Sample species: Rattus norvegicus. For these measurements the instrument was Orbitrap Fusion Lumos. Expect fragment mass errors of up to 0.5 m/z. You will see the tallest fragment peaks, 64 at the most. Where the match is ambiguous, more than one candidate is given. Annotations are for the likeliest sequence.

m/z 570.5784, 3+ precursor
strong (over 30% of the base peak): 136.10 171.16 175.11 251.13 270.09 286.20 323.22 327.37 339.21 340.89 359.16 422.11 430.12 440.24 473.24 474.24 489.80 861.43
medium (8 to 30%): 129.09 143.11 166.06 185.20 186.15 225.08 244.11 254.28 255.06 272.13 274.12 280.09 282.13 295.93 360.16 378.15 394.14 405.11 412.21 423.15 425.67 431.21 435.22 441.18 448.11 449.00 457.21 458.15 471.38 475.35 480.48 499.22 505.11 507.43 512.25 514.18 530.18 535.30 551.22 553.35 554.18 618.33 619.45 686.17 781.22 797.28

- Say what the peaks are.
  * 175.11 = y1 +R
* 272.13 = y2 +P
* 359.16 = y3 +S
* 474.24 = y4 +D
* 286.20 = y5^2 +P
* 686.17 = y6 +D
* 425.67 = y7^2 +Y
* 448.11 = b3 +M(ox)YH
* 505.11 = b4 +G
* 618.33 = b5 +I
* 861.43 = b7 +QD
* 457.21 = y4-NH3
* 430.12 = b3-H2O
* 136.10 = immonium Y
* 360.16 = y3+i

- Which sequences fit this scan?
  M(ox)YHGIQDYDPDSPR, 99%

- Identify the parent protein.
  Phytanoyl-CoA dioxygenase, peroxisomal (Phyh, P57093), residues 232 to 245.

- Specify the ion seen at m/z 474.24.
  m/z 474.24 = y4; the last 4 residues (DSPR), charge 1+.

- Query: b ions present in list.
  b3, b4, b5 and b7.

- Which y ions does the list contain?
  y1, y2, y3, y4, y5, y6 and y7.